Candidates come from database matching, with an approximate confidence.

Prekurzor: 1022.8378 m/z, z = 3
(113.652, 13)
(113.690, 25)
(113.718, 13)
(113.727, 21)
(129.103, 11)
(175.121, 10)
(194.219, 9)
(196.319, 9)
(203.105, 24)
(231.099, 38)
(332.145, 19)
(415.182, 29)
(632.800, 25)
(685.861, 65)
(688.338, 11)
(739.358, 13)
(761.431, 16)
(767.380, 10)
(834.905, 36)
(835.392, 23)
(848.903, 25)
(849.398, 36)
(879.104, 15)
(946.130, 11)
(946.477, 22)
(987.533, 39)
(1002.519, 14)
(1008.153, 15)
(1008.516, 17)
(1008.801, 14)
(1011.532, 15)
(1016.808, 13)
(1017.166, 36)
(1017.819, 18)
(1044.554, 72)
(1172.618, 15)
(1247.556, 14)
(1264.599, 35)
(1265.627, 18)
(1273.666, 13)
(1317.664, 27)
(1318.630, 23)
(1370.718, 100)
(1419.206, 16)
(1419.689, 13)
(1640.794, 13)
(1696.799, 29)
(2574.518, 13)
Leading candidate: TETTPYGRDPEKTGYPTQGPEMVAAITR
Probability correct: 0.90
Calculated mass: 3065.4764 Da
Explained intensity: 57%
Bonds covered: 13 of 27
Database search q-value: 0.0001
Precursor neutral mass: 3065.492 Da
Order not fixed by the main ion series: T1-E2, P5-E11, T13-G14, P20-E21, M22-T27
Peak assignments: 175.121: y1; 203.105: a2; 231.099: b2; 332.145: b3; 415.182: b4-H2O; 685.861: y13++; 688.338: b12++; 761.431: y7; 767.380: y14++; 848.903: b15++; 849.398: b15++ isotope; 987.533: y9; 1017.166: prec-NH3+++; 1044.554: y10; 1172.618: y11; 1247.556: b11; 1273.666: y12; 1317.664: y24++; 1370.718: y13; 1696.799: b15

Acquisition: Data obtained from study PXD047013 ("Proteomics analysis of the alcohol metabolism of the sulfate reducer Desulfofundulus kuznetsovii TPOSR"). The analysed material came from Desulfofundulus sp. TPOSR. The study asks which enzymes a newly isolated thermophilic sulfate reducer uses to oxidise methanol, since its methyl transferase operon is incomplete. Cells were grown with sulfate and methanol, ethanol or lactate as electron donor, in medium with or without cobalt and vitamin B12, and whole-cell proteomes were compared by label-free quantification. The sample: strain: TPOSR (DSM 110707); genome: GCF_011393055.1; material: cells; treatment: lactate (20 mM) as electron donor; time: mid-exponential phase. Enzyme: trypsin. Acquisition details: instrument Orbitrap Exploris 480, fragmentation HCD.